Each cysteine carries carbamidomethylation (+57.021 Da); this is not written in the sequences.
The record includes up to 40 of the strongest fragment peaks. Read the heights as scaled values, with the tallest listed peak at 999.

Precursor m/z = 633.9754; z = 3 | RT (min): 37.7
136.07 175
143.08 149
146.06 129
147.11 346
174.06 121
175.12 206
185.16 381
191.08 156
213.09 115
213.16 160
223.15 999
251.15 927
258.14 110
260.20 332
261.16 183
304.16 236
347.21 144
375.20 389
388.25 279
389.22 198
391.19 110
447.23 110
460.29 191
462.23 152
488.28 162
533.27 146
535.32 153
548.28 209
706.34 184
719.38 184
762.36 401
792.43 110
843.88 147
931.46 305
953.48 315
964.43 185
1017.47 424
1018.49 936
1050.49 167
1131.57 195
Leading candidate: SKPDLPPGMSQSEEAAQK (60%); or VLGQLHGGPSSCSATGTNR selected as M+1 (15%)
Observed mass: 1898.904 Da
Peaks accounted for (first sequence): y1 at 147.11, y2-NH3 at 258.14, b9 2+ at 462.23, y7 at 762.36, b8 at 792.43

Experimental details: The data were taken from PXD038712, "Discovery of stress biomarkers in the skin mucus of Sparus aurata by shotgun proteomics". Species of origin: Sparus aurata. The sample: material: skin mucus; treatment: hypoxia. Peptides were generated by digestion with trypsin. The data come from Q Exactive.